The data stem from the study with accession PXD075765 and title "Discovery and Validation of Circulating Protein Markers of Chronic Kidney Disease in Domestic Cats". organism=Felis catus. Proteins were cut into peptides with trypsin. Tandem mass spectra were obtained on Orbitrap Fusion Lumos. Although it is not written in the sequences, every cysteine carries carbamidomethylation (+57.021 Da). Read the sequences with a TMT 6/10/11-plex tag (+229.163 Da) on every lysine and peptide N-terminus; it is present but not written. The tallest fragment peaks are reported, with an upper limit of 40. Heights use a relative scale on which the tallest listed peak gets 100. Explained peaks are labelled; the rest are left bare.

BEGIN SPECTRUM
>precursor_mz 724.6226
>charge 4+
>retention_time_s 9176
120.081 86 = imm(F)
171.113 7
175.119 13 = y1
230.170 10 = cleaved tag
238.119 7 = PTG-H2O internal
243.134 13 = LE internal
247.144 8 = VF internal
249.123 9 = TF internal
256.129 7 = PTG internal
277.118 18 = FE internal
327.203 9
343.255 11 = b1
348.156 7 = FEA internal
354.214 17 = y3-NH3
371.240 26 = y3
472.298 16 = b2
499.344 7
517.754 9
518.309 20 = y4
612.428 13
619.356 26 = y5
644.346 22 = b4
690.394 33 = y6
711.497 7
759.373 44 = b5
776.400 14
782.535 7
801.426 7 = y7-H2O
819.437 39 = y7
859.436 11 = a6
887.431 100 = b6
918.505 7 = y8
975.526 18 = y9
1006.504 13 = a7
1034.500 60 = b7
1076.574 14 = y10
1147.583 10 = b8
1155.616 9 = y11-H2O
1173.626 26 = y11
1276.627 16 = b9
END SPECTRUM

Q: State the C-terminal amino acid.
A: Arginine, R.

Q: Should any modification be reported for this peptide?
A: No.

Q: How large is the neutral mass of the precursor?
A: The calculation (m/z − 1.00728) × 4 returns 2894.461 Da.

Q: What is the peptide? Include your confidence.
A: LEGDDQFLEVFEAPTGVEATFPVR 0.99

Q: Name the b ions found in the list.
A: b1, b2, b4, b5, b6, b7, b8 and b9.